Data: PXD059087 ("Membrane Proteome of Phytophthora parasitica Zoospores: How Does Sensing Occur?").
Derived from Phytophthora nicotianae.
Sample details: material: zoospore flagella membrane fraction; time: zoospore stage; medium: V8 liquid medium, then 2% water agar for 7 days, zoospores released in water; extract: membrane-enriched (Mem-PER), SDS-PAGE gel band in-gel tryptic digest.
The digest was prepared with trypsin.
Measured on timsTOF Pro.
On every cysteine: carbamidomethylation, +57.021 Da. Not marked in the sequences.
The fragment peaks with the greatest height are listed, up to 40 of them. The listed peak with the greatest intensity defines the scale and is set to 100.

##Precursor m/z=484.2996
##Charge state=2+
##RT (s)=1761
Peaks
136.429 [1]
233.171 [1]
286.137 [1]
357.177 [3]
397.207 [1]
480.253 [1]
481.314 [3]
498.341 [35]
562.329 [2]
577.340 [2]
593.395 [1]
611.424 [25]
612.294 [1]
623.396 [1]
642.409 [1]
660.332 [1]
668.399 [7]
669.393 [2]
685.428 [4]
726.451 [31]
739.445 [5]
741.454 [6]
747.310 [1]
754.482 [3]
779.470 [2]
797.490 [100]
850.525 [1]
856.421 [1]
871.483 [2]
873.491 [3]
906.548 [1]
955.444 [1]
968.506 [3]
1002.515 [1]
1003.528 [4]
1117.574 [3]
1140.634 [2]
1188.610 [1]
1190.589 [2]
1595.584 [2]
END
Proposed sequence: AVADIPLIR
Match confidence: 99%
PTMs: none; Molecular formula: C44H78N12O12; Share of listed intensity explained: 73%; Source protein: Uncharacterized protein (AM587_10001612, W2MAG5); Protein positions: 79-87; Species: Phytophthora nicotianae; Neutral mass: 966.585 Da; Order not shown by the fragments: A1-V2, P6-R9
Peak identities: [(498.341, "y4"), (611.424, "y5"), (726.451, "y6"), (797.490, "y7"), (357.177, "b4"), (481.314, "y4-NH3"), (397.207, "internal-ADIP")]